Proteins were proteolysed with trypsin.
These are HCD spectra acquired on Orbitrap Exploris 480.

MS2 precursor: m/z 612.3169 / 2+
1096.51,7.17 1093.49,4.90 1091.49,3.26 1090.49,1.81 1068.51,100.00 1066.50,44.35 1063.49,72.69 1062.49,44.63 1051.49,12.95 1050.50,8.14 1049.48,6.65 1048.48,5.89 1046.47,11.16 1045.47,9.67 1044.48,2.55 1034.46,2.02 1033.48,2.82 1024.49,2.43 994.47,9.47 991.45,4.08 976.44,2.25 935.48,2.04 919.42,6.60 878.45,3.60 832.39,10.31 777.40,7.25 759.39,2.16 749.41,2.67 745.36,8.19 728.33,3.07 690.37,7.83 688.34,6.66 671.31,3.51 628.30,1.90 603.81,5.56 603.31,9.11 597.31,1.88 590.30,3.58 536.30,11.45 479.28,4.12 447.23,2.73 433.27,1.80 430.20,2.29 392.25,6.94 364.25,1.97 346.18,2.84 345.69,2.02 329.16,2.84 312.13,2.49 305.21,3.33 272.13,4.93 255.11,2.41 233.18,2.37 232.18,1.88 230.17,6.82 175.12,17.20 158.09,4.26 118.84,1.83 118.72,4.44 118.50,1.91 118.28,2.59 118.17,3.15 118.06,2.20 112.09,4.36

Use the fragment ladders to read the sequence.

With m/z 612.3169 and charge 2+, the precursor has a neutral mass of 1222.619 Da.

y-ion ladder, read starting at the C-terminus, from H2O plus a proton (19.018):
y1 175.12: +156.10 = R
y3 346.18: +171.06 = possibly G + N (order not shown)
y4 447.23: +101.05 = T
y? 688.34: +241.11 = a gap, not read here
y? 745.36: +57.02 = G
y? 832.39: +87.03 = S
The last y ion falls 391.24 short of MH+, which corresponds to S with the terminal +304.21

b ions, from the N-terminus, starting at a proton (1.007):
b1 392.25: +391.24 = S with the terminal +304.21
b2 479.28: +87.03 = S
b3 536.30: +57.02 = G
b5 690.37: +154.07 = possibly G + P (order not shown)
b6 777.40: +87.03 = S
b7 878.45: +101.05 = T
b8 935.48: +57.03 = G
Step from the last b ion to MH+ less water: 270.14 = possibly N + R (order not shown)

Joining the ladders at b 935.48 and y 175.12: 114.03 = N

Combined: [TMTpro]-SSG<154.07>STGNR. These steps give only the mass of each gap.

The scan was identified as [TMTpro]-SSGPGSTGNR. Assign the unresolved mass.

154.07 Da is PG, whose residues add up to 154.074.
Whole peptide: calculated 1222.623 Da, measured 1222.619.

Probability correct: 99%
Fragment ions:
m/z 175.12: y1
m/z 536.30: b3
m/z 832.39: y9
m/z 603.31: prec-H2O++
m/z 745.36: y8
m/z 690.37: b5
m/z 777.40: b6
m/z 392.25: b1
m/z 688.34: y7
m/z 603.81: prec-NH3++
m/z 272.13: y2-NH3
m/z 112.09: imm R-NH3
m/z 158.09: y1-NH3
m/z 479.28: b2
m/z 878.45: b7
m/z 671.31: y7-NH3
m/z 305.21: whole tag
m/z 728.33: y8-NH3
m/z 346.18: y3
m/z 329.16: y3-NH3
m/z 447.23: y4
m/z 749.41: a6
m/z 430.20: y4-NH3
m/z 759.39: b6-H2O
m/z 935.48: b8
m/z 364.25: a1